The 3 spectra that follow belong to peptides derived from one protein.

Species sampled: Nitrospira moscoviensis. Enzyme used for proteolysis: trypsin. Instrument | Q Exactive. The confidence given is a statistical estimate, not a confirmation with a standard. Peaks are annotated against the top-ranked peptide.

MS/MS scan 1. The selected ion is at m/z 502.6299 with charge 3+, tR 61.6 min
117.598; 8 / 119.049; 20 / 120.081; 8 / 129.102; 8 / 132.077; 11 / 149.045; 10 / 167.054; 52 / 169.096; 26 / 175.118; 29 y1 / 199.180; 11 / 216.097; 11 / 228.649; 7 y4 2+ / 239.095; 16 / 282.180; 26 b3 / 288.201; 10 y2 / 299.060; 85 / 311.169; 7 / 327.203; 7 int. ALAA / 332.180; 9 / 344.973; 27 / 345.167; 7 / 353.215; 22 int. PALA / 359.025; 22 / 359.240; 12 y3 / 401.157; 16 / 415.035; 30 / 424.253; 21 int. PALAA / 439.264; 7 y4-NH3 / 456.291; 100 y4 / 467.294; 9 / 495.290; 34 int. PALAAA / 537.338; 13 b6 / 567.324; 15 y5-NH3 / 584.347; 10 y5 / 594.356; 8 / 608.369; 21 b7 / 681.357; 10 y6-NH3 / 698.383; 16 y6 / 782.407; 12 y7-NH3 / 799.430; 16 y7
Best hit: IPALAAAVTNQPAIR, probability 99%

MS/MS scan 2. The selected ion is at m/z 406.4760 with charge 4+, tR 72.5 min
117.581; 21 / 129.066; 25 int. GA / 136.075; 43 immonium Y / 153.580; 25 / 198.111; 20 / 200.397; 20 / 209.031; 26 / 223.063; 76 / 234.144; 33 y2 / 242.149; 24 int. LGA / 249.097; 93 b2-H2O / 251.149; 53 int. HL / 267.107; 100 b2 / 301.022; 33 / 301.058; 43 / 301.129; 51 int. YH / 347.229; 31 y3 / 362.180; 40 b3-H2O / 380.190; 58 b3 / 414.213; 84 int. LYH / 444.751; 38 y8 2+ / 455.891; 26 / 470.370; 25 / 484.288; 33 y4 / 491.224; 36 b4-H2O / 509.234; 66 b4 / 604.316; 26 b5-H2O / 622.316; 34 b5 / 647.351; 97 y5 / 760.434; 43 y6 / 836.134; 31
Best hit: EHLELLGALYHLSK, probability 99%

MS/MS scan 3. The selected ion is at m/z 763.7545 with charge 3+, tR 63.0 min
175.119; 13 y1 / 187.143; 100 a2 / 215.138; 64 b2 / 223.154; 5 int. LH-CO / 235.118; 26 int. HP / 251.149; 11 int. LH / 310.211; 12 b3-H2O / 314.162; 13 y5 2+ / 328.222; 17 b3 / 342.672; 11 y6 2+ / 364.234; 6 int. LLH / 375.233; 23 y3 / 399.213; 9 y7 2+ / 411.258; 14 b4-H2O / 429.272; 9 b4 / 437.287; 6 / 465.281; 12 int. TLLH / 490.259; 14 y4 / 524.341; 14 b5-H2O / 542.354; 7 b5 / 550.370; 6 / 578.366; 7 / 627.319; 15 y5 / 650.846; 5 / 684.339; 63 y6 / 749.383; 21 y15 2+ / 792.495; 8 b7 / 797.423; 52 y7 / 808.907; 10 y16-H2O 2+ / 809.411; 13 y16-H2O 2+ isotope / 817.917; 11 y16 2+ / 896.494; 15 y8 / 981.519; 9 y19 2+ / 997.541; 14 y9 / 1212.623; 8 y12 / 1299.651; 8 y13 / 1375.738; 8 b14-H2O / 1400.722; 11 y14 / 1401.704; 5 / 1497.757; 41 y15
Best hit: TLITLLHPTSGSATVLGHDTVR, probability 99%

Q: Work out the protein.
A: Daunorubicin/doxorubicin resistance ATP-binding protein DrrA (drrA, A0A0K2G7I3).

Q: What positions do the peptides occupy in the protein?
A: TLITLLHPTSGSATVLGHDTVR (51-72), EHLELLGALYHLSK (98-111), IPALAAAVTNQPAIR (243-257).

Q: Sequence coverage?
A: Of 322 residues, they cover 51 (16%).